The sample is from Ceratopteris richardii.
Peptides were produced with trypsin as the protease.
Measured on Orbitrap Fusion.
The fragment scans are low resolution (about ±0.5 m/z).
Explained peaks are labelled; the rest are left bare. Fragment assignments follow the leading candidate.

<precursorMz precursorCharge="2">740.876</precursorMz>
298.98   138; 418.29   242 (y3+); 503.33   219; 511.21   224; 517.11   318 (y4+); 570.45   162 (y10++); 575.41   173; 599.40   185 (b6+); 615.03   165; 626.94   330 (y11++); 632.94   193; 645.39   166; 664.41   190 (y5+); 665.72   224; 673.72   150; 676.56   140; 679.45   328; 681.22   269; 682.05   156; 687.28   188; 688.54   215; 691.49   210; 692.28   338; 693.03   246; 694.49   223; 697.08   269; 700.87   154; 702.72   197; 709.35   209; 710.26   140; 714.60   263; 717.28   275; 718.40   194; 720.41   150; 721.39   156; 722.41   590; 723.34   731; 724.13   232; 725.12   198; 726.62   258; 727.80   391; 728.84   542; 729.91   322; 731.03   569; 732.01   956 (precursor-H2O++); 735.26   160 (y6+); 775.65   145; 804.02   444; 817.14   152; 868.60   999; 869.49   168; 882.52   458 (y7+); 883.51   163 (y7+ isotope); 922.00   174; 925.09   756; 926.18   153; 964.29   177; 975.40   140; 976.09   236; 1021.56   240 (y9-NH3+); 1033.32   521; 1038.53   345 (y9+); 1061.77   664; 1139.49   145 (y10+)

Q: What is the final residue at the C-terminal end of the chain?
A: Arginine, written R.

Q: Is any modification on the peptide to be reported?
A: Yes, the peptide bears oxidation on M7.

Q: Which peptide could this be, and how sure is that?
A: LDLTGVM[Oxidation]AFVNER
Confidence: 0.99

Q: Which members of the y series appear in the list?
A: y3, y4, y5, y6, y7, y9, y10 and y11.

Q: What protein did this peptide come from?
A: ATP citrate synthase (KP509_10G055000, A0A8T2U1L2), residues 76 to 88.

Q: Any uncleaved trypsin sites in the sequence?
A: None present.

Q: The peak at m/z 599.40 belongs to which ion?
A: m/z 599.40 is labelled b6+, which refers to the first 6 residues (LDLTGV), charge 1+.